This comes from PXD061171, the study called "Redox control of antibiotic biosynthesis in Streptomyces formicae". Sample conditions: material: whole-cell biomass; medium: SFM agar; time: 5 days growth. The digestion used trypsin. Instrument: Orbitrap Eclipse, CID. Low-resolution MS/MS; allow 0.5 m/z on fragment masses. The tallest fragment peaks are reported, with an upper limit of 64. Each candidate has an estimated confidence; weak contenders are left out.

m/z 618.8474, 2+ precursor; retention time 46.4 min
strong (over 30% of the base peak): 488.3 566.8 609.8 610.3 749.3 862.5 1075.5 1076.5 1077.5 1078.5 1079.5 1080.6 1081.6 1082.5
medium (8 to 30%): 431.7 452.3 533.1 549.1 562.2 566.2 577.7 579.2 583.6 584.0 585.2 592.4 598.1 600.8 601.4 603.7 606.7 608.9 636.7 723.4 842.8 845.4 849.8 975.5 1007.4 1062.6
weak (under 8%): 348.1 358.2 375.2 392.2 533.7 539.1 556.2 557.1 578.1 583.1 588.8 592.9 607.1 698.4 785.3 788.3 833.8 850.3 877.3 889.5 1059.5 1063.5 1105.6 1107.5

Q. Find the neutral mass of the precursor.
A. 1235.680 Da, i.e. (m/z − 1.00728) × 2.

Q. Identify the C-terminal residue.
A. The residue is arginine (R).

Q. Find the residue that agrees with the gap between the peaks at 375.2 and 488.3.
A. The gap equals 113.1 and corresponds to leucine or isoleucine (L/I), which has a residue mass of 113.1.

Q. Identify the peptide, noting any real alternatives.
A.
1. [TMTpro]-SGGNEILSR: very high, 99%

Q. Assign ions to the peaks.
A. {"358.2": "y3-NH3+", "375.2": "y3+", "392.2": "b1+", "488.3": "y4+", "609.8": "p-H2O++", "749.3": "b5+", "788.3": "y7+", "845.4": "y8+", "862.5": "b6+", "975.5": "b7+", "1062.6": "b8+", "1063.5": "b8+ iso1"}